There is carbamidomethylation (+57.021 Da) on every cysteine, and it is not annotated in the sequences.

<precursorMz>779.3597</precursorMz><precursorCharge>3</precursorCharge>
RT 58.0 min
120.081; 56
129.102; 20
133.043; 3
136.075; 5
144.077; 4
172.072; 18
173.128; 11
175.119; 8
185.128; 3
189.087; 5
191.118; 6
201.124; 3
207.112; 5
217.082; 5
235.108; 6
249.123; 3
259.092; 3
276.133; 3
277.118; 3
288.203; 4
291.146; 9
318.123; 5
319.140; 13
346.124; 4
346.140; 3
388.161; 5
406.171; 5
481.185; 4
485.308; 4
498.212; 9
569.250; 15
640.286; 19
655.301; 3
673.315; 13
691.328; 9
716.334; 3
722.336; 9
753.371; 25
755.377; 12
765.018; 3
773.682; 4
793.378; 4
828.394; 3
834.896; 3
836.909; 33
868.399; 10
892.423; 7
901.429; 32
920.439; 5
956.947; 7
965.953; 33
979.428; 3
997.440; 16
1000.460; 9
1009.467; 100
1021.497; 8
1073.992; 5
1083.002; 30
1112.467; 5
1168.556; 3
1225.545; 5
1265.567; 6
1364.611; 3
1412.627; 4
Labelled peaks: {"175.119": "y1", "498.212": "y3", "569.250": "y4", "640.286": "y5", "753.371": "y6", "868.399": "y7", "997.440": "y8", "1112.467": "y9", "1225.545": "y10", "691.328": "y11(2+)", "755.377": "y12(2+)", "836.909": "y13(2+)", "901.429": "y14(2+)", "965.953": "y15(2+)", "1009.467": "y16(2+)", "673.315": "y16(3+)", "1083.002": "y17(2+)", "722.336": "y17(3+)", "172.072": "b2", "319.140": "b3", "406.171": "b4", "318.123": "y2-NH3", "481.185": "y3-NH3", "979.428": "y8-H2O", "828.394": "y13-NH3(2+)", "892.423": "y14-H2O(2+)", "956.947": "y15-H2O(2+)", "1000.460": "y16-H2O(2+)", "1073.992": "y17-H2O(2+)", "388.161": "b4-H2O", "144.077": "a2", "291.146": "a3", "773.682": "p-NH3(3+)", "185.128": "int LA", "189.087": "int SE-CO", "207.112": "int FS-CO", "217.082": "int SE", "235.108": "int FS", "259.092": "int EE", "346.124": "int SEE", "120.081": "Imm-F", "133.043": "Imm-C(cam)", "136.075": "Imm-Y"}
Best match: [Carbamyl]-GAFSEEYKRLDEDLAAYCR [99%]
Monoisotopic mass: 2335.0539 Da
Taxon: Homo sapiens
Precursor neutral mass: 2335.057 Da
Order not fixed by the main ion series: G1-A2, Y17-C18

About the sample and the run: Taxon: Homo sapiens. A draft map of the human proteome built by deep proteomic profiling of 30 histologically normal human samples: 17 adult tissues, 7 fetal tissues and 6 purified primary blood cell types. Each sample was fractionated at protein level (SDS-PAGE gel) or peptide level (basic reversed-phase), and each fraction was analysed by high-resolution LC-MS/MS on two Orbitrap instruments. Recorded for this sample: clinical group: histologically normal; time: fetal; material: testis; extract: basic reversed-phase peptide fractionation; method: basic reversed-phase fractionation, LTQ Orbitrap Elite; fraction: 22. The digestion used trypsin. MS/MS fragmentation: HCD.